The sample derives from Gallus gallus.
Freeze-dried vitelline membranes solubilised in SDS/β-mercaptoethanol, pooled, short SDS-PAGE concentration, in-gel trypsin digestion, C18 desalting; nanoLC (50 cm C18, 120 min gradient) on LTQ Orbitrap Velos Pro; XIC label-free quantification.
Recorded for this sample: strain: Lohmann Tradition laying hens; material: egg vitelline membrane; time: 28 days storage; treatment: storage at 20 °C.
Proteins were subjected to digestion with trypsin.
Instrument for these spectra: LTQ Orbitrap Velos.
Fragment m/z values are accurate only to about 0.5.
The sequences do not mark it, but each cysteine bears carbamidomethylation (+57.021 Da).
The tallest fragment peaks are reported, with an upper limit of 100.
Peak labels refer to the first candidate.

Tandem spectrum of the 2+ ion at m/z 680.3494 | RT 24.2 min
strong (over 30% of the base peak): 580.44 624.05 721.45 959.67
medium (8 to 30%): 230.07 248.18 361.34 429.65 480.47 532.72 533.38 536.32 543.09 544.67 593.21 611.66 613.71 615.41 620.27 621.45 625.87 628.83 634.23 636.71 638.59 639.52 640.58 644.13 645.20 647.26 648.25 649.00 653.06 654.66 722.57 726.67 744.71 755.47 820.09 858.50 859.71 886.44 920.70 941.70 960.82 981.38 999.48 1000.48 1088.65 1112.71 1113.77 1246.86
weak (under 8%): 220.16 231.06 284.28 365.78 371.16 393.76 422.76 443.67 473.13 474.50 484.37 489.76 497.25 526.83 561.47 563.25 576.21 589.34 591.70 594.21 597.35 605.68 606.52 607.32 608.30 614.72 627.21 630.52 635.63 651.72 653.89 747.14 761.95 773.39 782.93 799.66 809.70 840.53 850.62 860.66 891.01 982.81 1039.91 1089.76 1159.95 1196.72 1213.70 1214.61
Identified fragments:
y_11++	624.05
y_10++	580.44
y_6	721.45
y_8	959.67
y_6 iso1	722.57
b_10	1112.71
y_8++	480.47
y_7	858.50
b_8	886.44
b_6	639.52
y_8 iso1	960.82
y_3	361.34
b_9	999.48
y_9	1088.65
y_2	248.18
b_10 iso1	1113.77
b_9 iso1	1000.48
y_4	474.50
y_7-H2O	840.53
b_5-H2O	484.37
y_9 iso1	1089.76
y_5	561.47
b_11	1213.70
b_11 iso1	1214.61
Hits: {"ISAETHCSILTK": "high"}
Cleavages seen: 11 of 11
Neutral mass: 1358.684 Da